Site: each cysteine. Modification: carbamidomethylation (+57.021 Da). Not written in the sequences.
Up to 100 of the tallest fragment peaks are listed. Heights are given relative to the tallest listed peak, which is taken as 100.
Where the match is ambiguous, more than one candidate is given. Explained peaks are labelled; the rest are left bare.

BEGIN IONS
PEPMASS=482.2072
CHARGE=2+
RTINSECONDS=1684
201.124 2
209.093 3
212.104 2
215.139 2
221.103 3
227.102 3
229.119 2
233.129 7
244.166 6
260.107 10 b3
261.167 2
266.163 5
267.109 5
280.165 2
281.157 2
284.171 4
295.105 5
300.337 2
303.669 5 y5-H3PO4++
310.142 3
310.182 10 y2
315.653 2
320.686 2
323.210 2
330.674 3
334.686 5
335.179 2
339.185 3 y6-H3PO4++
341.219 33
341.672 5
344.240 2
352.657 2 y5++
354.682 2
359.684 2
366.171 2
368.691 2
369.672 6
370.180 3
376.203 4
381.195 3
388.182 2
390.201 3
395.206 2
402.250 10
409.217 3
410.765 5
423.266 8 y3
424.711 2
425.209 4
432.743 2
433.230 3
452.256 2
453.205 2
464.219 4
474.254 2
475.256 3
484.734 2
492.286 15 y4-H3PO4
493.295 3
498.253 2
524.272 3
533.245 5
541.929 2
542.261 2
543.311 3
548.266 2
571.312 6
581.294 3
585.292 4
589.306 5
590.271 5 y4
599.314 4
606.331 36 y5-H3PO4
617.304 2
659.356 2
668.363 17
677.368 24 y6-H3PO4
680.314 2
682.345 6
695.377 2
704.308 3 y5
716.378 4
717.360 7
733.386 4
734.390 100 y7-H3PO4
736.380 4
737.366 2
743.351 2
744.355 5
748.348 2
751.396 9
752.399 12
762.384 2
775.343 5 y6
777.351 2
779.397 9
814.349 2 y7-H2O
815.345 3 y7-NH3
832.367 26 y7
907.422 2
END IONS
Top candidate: MGANS(ph)LER(+6)
Confidence: 99%
Competing matches: none in contention
Theoretical neutral mass: 962.3988 Da
Measured neutral mass: 962.400 Da
Order not fixed by the main ion series: E7-R8

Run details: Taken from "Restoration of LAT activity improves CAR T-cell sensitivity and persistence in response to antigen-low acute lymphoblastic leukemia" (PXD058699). The sample derives from Homo sapiens. SDS/TCEP lysis, SP3 digestion with Lys-C/trypsin, TiO2 then Fe-NTA phosphopeptide enrichment, high-pH C18 fractionation into 12 concatenated fractions; SILAC (light/medium/heavy) analysed on Q Exactive HF-X. The sample: strain: Jurkat (CD22BBz CAR clone) co-incubated with NALM6; material: cells; time: 15 min co-incubation; extract: phosphopeptides (TiO2 and Fe-NTA enrichment); fraction: high pH fraction 6. Digest: trypsin. The measurements used Q Exactive HF-X as the mass spectrometer and HCD for fragmentation.